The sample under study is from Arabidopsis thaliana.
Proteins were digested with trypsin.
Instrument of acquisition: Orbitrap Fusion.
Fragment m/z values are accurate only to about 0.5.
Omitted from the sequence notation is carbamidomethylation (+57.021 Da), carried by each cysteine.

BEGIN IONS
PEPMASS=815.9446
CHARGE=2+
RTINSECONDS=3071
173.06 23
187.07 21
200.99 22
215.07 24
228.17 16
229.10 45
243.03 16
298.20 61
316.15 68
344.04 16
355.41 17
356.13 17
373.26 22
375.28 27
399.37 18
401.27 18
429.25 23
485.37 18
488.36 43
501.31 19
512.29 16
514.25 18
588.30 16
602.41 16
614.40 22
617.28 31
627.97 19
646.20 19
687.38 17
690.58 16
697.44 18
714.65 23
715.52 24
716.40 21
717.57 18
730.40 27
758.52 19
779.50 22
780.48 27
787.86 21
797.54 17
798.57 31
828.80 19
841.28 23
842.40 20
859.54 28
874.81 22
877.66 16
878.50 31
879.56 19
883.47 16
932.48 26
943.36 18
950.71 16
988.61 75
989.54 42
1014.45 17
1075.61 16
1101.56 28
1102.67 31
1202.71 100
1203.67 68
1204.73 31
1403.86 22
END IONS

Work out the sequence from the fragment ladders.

Charge 2+ and m/z 815.9446 put the neutral mass of the precursor at 1629.875 Da.

y series read C-terminus first; origin at water plus a proton (19.018):
y? 375.28: +356.26 = a gap, not read here
y? 488.36: +113.08 = L/I
y? 617.28: +128.92 = E
y? 730.40: +113.12 = L/I
y? 859.54: +129.14 = E
y? 988.61: +129.07 = E
y? 1101.56: +112.95 = L/I
y? 1202.71: +101.15 = T
Spacing between the final y ion and MH+: 428.17 = a gap, not read here

b ladder, starting at 1.007 for a proton, read from the N-terminus:
b2 229.10: +228.09 = a gap that fits D + L/I, or E + V, or M + P, or N + N (order open)
b3 316.15: +87.05 = S
b4 429.25: +113.10 = L/I
b? 1014.45: +585.20 = a gap, not read here

Together the steps give <gap 228.09>SLTLEELEL<gap 356.26>, with each open stretch written as its mass. Any L could be I.

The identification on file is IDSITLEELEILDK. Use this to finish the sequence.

ID accounts for the 228.09 gap (calc. 228.111).
LDK accounts for the 356.26 gap (calc. 356.206).
The peptide's calculated mass is 1629.871 Da.

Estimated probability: 99%
Peaks accounted for:
m/z 1202.71: y10
m/z 988.61: y8
m/z 316.15: b3
m/z 1203.67: y10 isotope
m/z 298.20: b3-H2O
m/z 229.10: b2
m/z 488.36: y4
m/z 989.54: y8 isotope
m/z 617.28: y5
m/z 1101.56: y9
m/z 859.54: y7
m/z 730.40: y6
m/z 375.28: y3
m/z 429.25: b4
m/z 401.27: a4
m/z 1014.45: b9
m/z 512.29: b5-H2O
m/z 883.47: b8-H2O